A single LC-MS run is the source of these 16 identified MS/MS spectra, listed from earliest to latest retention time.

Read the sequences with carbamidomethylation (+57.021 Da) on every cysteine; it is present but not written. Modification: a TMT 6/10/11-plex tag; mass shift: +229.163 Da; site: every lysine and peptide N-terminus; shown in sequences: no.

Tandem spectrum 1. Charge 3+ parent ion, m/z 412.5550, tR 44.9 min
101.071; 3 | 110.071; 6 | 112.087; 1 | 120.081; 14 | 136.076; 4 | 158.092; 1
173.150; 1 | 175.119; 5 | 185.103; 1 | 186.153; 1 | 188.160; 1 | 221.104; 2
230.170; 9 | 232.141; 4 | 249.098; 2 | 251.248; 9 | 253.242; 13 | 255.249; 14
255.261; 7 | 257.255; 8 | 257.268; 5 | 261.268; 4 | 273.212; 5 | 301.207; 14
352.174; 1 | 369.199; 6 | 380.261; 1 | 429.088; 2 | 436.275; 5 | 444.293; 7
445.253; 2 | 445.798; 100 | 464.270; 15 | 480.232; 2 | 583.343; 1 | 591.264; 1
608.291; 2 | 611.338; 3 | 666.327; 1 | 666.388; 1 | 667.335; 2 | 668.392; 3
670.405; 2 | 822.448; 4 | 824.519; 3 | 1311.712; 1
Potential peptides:
1) AYFQQHGR: 0.99
Chemical formula: C53[13C]4H83N16[15N]O14
Bond coverage: 6 of 7
Order not shown by the fragments: none
Peak assignments:
- Q immonium, 101.071
- H immonium, 110.071
- R-NH3 immonium, 112.087
- F immonium, 120.081
- Y immonium, 136.076
- y1-NH3, 158.092
- y1, 175.119
- y3^2, 185.103
- intact tag, 230.170
- y2, 232.141
- a1, 273.212
- b1, 301.207
- y3-NH3, 352.174
- y3, 369.199
- a2, 436.275
- b2, 464.270
- y4-NH3, 480.232
- a3, 583.343
- y5-NH3, 608.291
- b3, 611.338

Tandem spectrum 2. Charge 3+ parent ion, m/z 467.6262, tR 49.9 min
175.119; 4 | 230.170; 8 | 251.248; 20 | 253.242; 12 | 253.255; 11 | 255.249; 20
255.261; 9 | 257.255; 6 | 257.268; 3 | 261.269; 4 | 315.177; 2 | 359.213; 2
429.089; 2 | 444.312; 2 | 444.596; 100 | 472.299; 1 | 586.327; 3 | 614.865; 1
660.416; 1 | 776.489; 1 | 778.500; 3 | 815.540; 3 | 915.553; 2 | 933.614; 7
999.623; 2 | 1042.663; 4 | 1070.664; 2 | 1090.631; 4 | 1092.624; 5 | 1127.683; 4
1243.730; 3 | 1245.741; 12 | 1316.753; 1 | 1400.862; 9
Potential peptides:
1) EVKPSAGVR: 0.90
Chemical formula: C56[13C]8H111N15[15N]2O17
Bond coverage: 7 of 8
Order not shown by the fragments: P4-S5
Peak assignments:
- y1, 175.119
- intact tag, 230.170
- b1, 359.213
- y7^2, 472.299
- y6, 586.327
- b3, 815.540
- b5, 999.623
- y8, 1042.663
- b6, 1070.664
- b7, 1127.683
- prec, 1400.862

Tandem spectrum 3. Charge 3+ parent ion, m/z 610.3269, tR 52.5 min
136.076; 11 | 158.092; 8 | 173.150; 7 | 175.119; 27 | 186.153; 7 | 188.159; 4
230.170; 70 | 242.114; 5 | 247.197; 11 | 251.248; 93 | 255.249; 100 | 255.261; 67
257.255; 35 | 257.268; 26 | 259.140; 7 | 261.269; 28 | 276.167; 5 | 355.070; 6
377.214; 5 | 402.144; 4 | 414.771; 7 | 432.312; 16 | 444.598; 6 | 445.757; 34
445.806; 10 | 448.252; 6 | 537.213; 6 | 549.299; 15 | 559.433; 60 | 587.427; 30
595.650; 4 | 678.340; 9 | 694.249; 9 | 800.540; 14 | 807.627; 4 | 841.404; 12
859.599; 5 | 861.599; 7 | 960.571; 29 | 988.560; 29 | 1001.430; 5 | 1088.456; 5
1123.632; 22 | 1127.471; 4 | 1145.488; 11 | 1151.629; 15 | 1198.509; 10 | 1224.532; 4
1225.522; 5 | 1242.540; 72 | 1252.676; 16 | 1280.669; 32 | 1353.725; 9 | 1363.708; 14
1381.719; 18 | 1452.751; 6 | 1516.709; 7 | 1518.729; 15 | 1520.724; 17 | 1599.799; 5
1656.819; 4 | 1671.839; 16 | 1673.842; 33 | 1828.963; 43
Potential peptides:
1) KPGSCYETATTR: 0.99
Chemical formula: C72[13C]8H131N19[15N]2O25S
Bond coverage: 10 of 11
Order not shown by the fragments: G3-S4
Peak assignments:
- Y immonium, 136.076
- y1-NH3, 158.092
- y1, 175.119
- intact tag, 230.170
- internal PGS, 242.114
- y2-NH3, 259.140
- y2, 276.167
- y3, 377.214
- internal PGSC, 402.144
- b4^2, 414.771
- y4, 448.252
- y5, 549.299
- a1, 559.433
- b1, 587.427
- y6, 678.340
- internal PGSCYE, 694.249
- y7, 841.404
- a5, 960.571
- b5, 988.560
- y8, 1001.430
- a6, 1123.632
- y10-H2O, 1127.471
- y10, 1145.488
- b6, 1151.629
- y11-H2O, 1224.532
- y11-NH3, 1225.522
- y11, 1242.540
- a7, 1252.676
- b7, 1280.669
- a8, 1353.725
- b8-H2O, 1363.708
- b8, 1381.719
- b9, 1452.751
- prec, 1828.963

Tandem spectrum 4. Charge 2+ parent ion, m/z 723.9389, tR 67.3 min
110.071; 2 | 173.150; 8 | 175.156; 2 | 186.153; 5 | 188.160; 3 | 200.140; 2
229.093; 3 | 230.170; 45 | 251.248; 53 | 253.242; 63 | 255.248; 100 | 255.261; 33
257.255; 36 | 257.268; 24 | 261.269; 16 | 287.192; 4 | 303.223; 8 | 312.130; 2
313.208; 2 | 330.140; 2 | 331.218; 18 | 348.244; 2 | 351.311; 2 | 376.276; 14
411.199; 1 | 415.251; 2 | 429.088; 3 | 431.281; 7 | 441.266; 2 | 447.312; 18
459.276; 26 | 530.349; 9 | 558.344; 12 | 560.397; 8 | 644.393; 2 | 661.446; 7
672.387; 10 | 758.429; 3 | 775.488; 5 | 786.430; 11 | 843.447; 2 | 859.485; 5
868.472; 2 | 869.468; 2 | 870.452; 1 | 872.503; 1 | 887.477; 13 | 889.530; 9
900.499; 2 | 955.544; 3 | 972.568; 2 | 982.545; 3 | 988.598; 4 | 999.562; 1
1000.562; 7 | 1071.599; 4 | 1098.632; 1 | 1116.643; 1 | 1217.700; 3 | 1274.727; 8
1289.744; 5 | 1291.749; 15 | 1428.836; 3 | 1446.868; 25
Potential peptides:
1) TQVNNTIAK: 0.99
Chemical formula: C57[13C]8H113N15[15N]2O19
Bond coverage: 8 of 8
Order not shown by the fragments: none
Peak assignments:
- intact tag, 230.170
- a1, 303.223
- internal NNT-H2O, 312.130
- internal NNT, 330.140
- b1, 331.218
- y1, 376.276
- a2, 431.281
- b2-H2O, 441.266
- y2, 447.312
- b2, 459.276
- a3, 530.349
- b3, 558.344
- y3, 560.397
- a4, 644.393
- y4, 661.446
- b4, 672.387
- y5, 775.488
- b5, 786.430
- a6, 859.485
- b6-H2O, 869.468
- b6-NH3, 870.452
- y6-NH3, 872.503
- b6, 887.477
- y6, 889.530
- a7, 972.568
- b7-H2O, 982.545
- y7, 988.598
- b7, 1000.562
- b8, 1071.599
- prec, 1446.868

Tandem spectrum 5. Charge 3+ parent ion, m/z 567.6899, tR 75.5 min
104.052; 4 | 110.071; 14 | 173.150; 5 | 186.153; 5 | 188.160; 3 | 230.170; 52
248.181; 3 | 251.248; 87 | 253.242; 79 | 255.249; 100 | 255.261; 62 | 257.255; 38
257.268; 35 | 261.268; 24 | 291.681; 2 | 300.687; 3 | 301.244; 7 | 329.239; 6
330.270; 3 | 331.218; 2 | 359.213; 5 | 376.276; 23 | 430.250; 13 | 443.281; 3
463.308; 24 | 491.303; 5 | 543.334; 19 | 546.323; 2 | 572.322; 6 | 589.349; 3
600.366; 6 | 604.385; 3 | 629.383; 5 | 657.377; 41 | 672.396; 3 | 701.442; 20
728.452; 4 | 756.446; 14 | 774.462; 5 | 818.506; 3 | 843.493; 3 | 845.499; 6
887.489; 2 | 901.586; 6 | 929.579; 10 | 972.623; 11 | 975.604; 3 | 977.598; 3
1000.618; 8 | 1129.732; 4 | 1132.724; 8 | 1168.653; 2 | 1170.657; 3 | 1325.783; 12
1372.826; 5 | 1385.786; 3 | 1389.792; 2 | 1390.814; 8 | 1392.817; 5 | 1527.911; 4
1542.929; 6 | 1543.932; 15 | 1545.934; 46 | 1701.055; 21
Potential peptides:
1) VNEKAPLDK: 0.90
Chemical formula: C68[13C]12H136N15[15N]3O21
Bond coverage: 8 of 8
Order not shown by the fragments: none
Peak assignments:
- intact tag, 230.170
- a1, 301.244
- b1, 329.239
- y1, 376.276
- b2, 443.281
- y2, 491.303
- b3, 572.322
- y3, 604.385
- y4, 701.442
- a4, 901.586
- b4, 929.579
- a5, 972.623
- b5, 1000.618
- y6, 1129.732
- b8, 1325.783
- y8, 1372.826
- prec, 1701.055

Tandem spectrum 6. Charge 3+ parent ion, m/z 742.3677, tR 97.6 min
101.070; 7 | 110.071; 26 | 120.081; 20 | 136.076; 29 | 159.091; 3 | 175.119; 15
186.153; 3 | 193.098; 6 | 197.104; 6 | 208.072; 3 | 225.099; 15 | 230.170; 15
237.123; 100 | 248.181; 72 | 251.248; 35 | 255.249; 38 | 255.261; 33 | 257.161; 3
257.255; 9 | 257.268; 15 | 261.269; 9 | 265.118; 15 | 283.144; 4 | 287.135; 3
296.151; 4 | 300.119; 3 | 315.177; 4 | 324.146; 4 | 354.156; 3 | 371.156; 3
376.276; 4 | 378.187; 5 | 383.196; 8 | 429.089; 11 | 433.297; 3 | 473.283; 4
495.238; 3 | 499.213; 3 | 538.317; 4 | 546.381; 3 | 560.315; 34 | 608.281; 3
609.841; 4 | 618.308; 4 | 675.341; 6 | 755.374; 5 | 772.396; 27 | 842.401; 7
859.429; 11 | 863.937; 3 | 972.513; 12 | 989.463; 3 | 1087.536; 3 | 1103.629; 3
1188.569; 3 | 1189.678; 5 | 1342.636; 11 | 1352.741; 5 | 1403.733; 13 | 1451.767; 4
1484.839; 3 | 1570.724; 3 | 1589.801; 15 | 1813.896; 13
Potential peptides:
1) TYFSHWSDLSPDSAQVR: 0.99
Chemical formula: C97[13C]4H146N25[15N]O31
Bond coverage: 8 of 16
Order not shown by the fragments: T1-S7, A14-V16
Peak assignments:
- Q immonium, 101.070
- H immonium, 110.071
- F immonium, 120.081
- Y immonium, 136.076
- W immonium, 159.091
- y1, 175.119
- intact tag, 230.170
- y2-NH3, 257.161
- internal SAQ, 287.135
- internal SPD, 300.119
- internal PDSA, 371.156
- y7-NH3^2, 378.187
- y4, 473.283
- internal PDSAQ, 499.213
- y5, 560.315
- y6, 675.341
- y7-NH3, 755.374
- y7, 772.396
- y8-NH3, 842.401
- y8, 859.429
- y9, 972.513
- y10, 1087.536
- y12-H2O, 1342.636

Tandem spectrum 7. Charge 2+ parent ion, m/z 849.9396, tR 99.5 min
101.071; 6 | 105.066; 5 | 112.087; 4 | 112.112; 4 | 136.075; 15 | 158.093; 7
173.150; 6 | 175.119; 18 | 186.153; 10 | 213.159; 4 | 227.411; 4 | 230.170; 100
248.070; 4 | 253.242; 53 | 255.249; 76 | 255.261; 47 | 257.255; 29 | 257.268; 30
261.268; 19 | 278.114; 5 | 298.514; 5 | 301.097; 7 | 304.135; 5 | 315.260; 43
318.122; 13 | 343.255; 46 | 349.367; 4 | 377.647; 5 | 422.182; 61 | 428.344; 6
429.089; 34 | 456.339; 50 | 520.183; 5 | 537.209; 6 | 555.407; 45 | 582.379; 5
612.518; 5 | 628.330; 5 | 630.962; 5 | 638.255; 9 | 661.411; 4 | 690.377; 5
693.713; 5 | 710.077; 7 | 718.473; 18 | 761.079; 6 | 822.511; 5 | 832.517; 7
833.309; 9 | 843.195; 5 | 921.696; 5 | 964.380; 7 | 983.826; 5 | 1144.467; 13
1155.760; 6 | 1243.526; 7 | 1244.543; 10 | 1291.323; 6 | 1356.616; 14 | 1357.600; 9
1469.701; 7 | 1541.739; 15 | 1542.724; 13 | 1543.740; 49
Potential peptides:
1) LLVYNTQTDSCR: 0.99
Chemical formula: C69[13C]4H120N19[15N]O24S
Bond coverage: 9 of 11
Order not shown by the fragments: T6-Q7, S10-C11
Peak assignments:
- Q immonium, 101.071
- R-NH3 immonium, 112.087
- Y immonium, 136.075
- y1-NH3, 158.093
- y1, 175.119
- intact tag, 230.170
- a1, 315.260
- y2-NH3, 318.122
- b1, 343.255
- y3, 422.182
- a2, 428.344
- b2, 456.339
- y4-NH3, 520.183
- y4, 537.209
- b3, 555.407
- y5, 638.255
- b4, 718.473
- b5, 832.517
- y8-NH3, 964.380
- y9, 1144.467
- y10, 1243.526
- y11, 1356.616

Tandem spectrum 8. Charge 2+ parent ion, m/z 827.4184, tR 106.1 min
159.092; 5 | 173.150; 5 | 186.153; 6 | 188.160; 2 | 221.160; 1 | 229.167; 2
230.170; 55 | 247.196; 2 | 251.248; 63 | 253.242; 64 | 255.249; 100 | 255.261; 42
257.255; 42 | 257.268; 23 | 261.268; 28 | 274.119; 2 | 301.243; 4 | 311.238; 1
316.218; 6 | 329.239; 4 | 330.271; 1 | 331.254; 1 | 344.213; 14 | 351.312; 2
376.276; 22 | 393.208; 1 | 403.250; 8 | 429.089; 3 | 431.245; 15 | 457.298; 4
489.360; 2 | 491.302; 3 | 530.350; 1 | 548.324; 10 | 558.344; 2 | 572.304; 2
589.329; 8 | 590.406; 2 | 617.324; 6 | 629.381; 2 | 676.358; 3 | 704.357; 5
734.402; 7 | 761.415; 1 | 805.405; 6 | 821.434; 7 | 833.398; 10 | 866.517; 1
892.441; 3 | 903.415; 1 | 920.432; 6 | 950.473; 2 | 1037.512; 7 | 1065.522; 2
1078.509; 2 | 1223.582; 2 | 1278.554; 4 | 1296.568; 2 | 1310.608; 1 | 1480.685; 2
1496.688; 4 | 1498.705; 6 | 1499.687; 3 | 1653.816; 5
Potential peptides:
1) NSWSESWGDK: 0.99
Chemical formula: C68[13C]8H110N16[15N]2O23
Bond coverage: 9 of 9
Order not shown by the fragments: none
Peak assignments:
- W immonium, 159.092
- intact tag, 230.170
- a1, 316.218
- b1, 344.213
- y1, 376.276
- a2, 403.250
- b2, 431.245
- y2, 491.302
- y3, 548.324
- a3, 589.329
- b3, 617.324
- a4, 676.358
- b4, 704.357
- y4, 734.402
- a5, 805.405
- y5, 821.434
- b5, 833.398
- a6, 892.441
- b6, 920.432
- y6, 950.473
- y7, 1037.512
- y8, 1223.582
- b9, 1278.554
- y9, 1310.608
- prec, 1653.816
Looks chimeric with: VQTACFETIK, 2+, precursor 827.97. Ions: b2 457.298, y2 489.360, b3 558.344, y3 590.406, b4 629.381, y5 866.517, b7 1065.522

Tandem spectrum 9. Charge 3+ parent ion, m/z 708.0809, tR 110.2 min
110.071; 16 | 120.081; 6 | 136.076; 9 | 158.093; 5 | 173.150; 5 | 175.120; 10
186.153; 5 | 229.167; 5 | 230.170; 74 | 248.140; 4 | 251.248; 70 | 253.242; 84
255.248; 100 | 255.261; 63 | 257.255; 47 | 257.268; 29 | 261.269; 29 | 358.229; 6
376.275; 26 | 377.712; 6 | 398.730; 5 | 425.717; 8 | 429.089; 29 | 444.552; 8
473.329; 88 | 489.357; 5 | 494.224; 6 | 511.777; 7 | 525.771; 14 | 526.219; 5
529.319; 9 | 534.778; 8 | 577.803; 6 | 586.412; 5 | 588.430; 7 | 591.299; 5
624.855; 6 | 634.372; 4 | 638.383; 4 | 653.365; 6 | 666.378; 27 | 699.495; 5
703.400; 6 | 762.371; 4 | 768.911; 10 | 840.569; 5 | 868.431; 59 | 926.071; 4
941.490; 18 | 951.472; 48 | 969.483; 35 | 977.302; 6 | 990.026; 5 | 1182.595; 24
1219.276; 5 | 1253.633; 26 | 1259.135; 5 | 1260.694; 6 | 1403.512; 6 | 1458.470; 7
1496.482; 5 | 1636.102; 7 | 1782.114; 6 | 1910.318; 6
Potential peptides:
1) IEGHSDTVNAAVLIPK: 0.99
Chemical formula: C89[13C]8H162N22[15N]2O28
Bond coverage: 11 of 15
Order not shown by the fragments: I1-G3, S5-D6, A11-V12
Peak assignments:
- H immonium, 110.071
- intact tag, 230.170
- y1, 376.275
- b6-H2O^2, 425.717
- y2, 473.329
- b8-H2O^2, 525.771
- b3, 529.319
- b8^2, 534.778
- y3, 586.412
- a4, 638.383
- b4, 666.378
- y4, 699.495
- b13^2, 768.911
- b6, 868.431
- a7, 941.490
- b7-H2O, 951.472
- b7, 969.483
- b9, 1182.595
- b10, 1253.633

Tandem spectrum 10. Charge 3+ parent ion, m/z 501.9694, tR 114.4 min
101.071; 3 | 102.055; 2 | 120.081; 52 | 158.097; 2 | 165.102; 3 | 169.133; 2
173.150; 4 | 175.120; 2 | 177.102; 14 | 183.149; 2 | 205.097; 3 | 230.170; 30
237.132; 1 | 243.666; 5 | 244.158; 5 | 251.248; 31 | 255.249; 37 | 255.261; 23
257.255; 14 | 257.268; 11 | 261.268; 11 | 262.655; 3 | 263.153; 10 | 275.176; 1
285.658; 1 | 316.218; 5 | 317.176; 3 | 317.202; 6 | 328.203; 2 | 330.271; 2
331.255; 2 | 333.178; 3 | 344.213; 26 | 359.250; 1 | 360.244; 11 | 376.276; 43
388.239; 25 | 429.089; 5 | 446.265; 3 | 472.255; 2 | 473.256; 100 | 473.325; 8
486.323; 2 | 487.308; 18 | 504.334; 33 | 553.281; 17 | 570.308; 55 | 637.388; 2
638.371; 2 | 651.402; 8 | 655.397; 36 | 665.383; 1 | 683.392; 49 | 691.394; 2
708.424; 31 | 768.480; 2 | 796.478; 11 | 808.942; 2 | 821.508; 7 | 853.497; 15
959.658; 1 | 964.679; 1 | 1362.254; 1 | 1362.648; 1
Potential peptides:
1) NEPILGFQK: 0.99
Chemical formula: C64[13C]8H116N14[15N]2O18
Bond coverage: 8 of 8
Order not shown by the fragments: none
Peak assignments:
- Q immonium, 101.071
- E immonium, 102.055
- F immonium, 120.081
- internal GF-CO, 177.102
- internal GF, 205.097
- intact tag, 230.170
- y2-NH3^2, 244.158
- a1, 316.218
- b1, 344.213
- y1-NH3, 359.250
- y1, 376.276
- b2, 473.256
- y2-H2O, 486.323
- y2-NH3, 487.308
- y2, 504.334
- b3-NH3, 553.281
- b3, 570.308
- y3, 651.402
- a4, 655.397
- b4-H2O, 665.383
- b4, 683.392
- y4-NH3, 691.394
- y4, 708.424
- a5, 768.480
- b5, 796.478
- y5, 821.508
- b6, 853.497

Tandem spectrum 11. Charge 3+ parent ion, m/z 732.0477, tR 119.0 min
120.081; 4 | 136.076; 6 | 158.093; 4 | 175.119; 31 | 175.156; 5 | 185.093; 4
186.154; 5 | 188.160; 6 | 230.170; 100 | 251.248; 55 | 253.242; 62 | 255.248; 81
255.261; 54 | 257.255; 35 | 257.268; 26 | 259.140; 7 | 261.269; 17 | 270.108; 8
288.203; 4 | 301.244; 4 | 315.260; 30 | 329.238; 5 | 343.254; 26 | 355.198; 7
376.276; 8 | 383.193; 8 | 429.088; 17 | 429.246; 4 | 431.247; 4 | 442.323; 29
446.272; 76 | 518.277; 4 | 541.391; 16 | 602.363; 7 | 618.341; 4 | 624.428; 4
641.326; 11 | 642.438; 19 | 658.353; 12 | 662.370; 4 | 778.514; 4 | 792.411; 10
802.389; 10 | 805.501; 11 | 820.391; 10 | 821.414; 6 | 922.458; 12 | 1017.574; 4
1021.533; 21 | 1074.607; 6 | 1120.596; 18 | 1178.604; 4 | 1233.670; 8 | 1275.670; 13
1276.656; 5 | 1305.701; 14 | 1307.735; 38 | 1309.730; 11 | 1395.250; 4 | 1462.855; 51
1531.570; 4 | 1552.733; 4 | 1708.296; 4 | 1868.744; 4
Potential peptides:
1) GSGSQSSVPSVDQFTGVGIR: 0.90
Chemical formula: C90[13C]4H153N26[15N]O33
Bond coverage: 6 of 19
Order not shown by the fragments: G1-G3, Q5-V8, P9-F14, T15-G18
Peak assignments:
- F immonium, 120.081
- y1-NH3, 158.093
- y1, 175.119
- intact tag, 230.170
- y2, 288.203
- b3, 431.247
- b4, 518.277
- y6, 602.363
- b7-H2O, 802.389
- y12, 1275.670
Looks chimeric with: IVVTYPDGLTR, 2+, precursor 731.93. Ions: b2 442.323, y4 446.272, b3 541.391, b4 642.438, y6 658.353, b5 805.501, y7 821.414, y8 922.458, y9 1021.533, b8 1074.607, y10 1120.596

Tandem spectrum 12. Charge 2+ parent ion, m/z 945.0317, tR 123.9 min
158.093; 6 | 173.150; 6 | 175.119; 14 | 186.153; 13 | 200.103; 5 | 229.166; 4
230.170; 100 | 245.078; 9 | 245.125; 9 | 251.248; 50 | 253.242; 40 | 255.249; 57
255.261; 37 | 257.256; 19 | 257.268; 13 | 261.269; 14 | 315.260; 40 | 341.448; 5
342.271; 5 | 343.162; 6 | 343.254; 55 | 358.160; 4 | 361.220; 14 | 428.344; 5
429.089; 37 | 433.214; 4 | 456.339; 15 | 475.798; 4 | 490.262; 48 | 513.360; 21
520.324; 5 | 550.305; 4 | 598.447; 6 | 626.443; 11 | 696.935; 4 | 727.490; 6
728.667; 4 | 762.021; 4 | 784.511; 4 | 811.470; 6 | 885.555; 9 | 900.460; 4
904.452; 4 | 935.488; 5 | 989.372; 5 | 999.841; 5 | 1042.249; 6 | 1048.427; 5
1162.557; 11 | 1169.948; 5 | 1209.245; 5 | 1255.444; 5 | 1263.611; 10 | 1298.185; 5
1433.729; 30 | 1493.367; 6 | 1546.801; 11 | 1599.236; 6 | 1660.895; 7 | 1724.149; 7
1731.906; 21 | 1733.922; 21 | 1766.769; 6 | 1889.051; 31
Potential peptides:
1) LIGLTGTTAQVDEVSR: 0.99
Chemical formula: C78[13C]4H142N21[15N]O28
Bond coverage: 10 of 15
Order not shown by the fragments: T8-D12, V14-S15
Peak assignments:
- y1-NH3, 158.093
- y1, 175.119
- intact tag, 230.170
- y2-NH3, 245.125
- a1, 315.260
- internal QVD, 343.162
- b1, 343.254
- y3, 361.220
- a2, 428.344
- b2, 456.339
- y4, 490.262
- b3, 513.360
- a4, 598.447
- b4, 626.443
- b5, 727.490
- b6, 784.511
- b7, 885.555
- y11, 1162.557
- y12, 1263.611
- y14, 1433.729
- y15, 1546.801
- prec, 1889.051

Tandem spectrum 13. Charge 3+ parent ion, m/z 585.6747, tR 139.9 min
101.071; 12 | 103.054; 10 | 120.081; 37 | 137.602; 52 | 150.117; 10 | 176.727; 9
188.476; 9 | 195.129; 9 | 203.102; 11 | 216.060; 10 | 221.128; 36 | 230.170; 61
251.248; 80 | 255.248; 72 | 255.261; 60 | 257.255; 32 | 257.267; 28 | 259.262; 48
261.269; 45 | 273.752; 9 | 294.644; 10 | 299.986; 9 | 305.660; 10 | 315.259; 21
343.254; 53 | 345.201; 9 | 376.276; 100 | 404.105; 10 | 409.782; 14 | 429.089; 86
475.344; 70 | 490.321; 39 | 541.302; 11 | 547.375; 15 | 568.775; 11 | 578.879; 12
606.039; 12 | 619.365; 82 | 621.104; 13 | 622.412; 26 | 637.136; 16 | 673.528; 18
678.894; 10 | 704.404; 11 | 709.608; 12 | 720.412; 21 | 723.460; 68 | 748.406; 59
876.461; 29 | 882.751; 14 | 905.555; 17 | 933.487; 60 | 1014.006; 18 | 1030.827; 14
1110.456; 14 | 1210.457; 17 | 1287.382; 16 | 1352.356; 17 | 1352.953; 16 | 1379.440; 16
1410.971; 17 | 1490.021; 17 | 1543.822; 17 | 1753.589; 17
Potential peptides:
1) LFEEQGVTFVK: 0.99
Chemical formula: C77[13C]8H133N15[15N]2O22
Bond coverage: 10 of 10
Order not shown by the fragments: none
Peak assignments:
- Q immonium, 101.071
- F immonium, 120.081
- intact tag, 230.170
- a1, 315.259
- b1, 343.254
- y1, 376.276
- y2, 475.344
- b2, 490.321
- b3, 619.365
- y3, 622.412
- a4, 720.412
- y4, 723.460
- b4, 748.406
- b5, 876.461
- b6, 933.487

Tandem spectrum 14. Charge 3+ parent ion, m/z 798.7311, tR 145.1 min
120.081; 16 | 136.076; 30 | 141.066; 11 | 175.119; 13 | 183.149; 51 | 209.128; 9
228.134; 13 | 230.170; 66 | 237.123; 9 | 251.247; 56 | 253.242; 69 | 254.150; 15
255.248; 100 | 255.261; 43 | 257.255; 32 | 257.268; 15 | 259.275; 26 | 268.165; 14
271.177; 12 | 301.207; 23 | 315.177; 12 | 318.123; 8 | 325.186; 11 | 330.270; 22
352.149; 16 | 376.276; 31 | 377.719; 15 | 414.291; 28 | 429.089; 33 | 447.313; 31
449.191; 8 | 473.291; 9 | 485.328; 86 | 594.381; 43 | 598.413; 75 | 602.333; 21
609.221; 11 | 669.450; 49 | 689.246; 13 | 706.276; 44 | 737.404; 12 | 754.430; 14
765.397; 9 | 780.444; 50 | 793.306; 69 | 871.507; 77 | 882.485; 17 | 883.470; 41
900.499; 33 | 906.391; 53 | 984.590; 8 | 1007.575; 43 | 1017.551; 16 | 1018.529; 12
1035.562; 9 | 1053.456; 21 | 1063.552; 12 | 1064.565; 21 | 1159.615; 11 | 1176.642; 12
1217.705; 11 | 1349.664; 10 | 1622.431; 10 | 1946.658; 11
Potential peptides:
1) AIAIASDLNDQFISPCGGCR: 0.99
Chemical formula: C98[13C]4H165N28[15N]O33S2
Bond coverage: 14 of 19
Order not shown by the fragments: S6-D7, N9-Q11, G17-C19
Peak assignments:
- F immonium, 120.081
- y1, 175.119
- intact tag, 230.170
- b1, 301.207
- y2-NH3, 318.123
- b2, 414.291
- y4, 449.191
- b3, 485.328
- b4, 598.413
- y5, 609.221
- b5, 669.450
- y6-NH3, 689.246
- y6, 706.276
- y7, 793.306
- b7, 871.507
- y8, 906.391
- b8, 984.590
- y9, 1053.456

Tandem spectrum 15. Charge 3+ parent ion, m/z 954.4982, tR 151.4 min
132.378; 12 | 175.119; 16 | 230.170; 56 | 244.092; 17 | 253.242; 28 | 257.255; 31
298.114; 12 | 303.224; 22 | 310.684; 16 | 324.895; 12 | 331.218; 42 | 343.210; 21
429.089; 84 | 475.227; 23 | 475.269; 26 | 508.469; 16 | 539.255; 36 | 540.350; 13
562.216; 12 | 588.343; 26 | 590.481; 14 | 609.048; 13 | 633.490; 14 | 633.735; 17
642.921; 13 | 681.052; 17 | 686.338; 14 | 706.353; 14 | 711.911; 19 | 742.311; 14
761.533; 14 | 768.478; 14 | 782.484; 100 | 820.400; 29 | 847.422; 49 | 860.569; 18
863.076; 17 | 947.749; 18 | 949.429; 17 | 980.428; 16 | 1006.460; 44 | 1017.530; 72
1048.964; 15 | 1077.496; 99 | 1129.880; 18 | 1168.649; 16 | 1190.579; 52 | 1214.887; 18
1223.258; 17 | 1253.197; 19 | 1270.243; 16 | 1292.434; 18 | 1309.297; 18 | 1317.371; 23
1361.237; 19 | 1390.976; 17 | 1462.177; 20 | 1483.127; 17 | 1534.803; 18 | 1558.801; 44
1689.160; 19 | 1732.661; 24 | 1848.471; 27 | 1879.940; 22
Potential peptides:
1) TSGGSSGGEGALIGGGGSILGIGSDIGGSVR: 0.90
Chemical formula: C115[13C]4H202N35[15N]O45
Bond coverage: 13 of 30
Order not shown by the fragments: S2-G3, G4-S6, G14-L20, G21-I22, G23-D25, I26-V30
Peak assignments:
- y1, 175.119
- intact tag, 230.170
- internal GGE, 244.092
- a1, 303.224
- b1, 331.218
- y3-H2O, 343.210
- b3, 475.269
- y6, 588.343
- y7-NH3, 686.338
- b6, 706.353
- b8, 820.400
- y9, 847.422
- b9, 949.429
- b10, 1006.460
- y11, 1017.530
- b11, 1077.496
- b12, 1190.579
- y18, 1558.801

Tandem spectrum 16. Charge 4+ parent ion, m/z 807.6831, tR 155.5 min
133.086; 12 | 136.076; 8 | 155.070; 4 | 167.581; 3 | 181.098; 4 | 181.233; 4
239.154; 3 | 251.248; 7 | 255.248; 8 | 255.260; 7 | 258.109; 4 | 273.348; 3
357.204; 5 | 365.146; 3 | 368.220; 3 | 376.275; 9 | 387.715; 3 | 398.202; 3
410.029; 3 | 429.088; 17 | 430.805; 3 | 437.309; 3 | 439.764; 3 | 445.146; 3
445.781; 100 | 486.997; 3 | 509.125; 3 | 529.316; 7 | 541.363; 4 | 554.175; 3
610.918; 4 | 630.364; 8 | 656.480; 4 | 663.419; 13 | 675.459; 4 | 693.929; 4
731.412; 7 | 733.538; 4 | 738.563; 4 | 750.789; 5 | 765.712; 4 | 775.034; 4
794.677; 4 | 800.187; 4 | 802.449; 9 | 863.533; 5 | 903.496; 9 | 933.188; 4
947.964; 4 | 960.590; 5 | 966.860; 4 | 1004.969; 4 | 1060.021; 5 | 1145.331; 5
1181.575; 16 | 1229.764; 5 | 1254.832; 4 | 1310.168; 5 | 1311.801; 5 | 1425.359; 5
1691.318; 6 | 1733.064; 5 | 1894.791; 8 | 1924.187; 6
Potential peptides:
1) GLETTATYDPATQEFVLNSPTVSSIK: 0.90
Chemical formula: C138[13C]8H233N31[15N]2O48
Bond coverage: 10 of 25
Order not shown by the fragments: G1-E3, Y8-D9, P10-S19, T21-V22, S23-I25
Peak assignments:
- Y immonium, 136.076
- y1, 376.275
- internal PATQ, 398.202
- b3, 529.316
- b4, 630.364
- y4, 663.419
- b5, 731.412
- b6, 802.449
- y6, 863.533
- b7, 903.496
- y7, 960.590
- b9, 1181.575

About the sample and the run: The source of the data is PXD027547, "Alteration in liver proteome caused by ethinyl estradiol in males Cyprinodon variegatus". Sample species: Cyprinodon variegatus. Sample conditions: run type: fraction series; material: liver; sex: male; TMT mix: 5 ethinyl estradiol 100 ng/L pools and 5 solvent control (DMSO) pools; time: 7 days exposure. Peptides were generated by digestion with trypsin. Source instrument: LTQ Orbitrap Elite.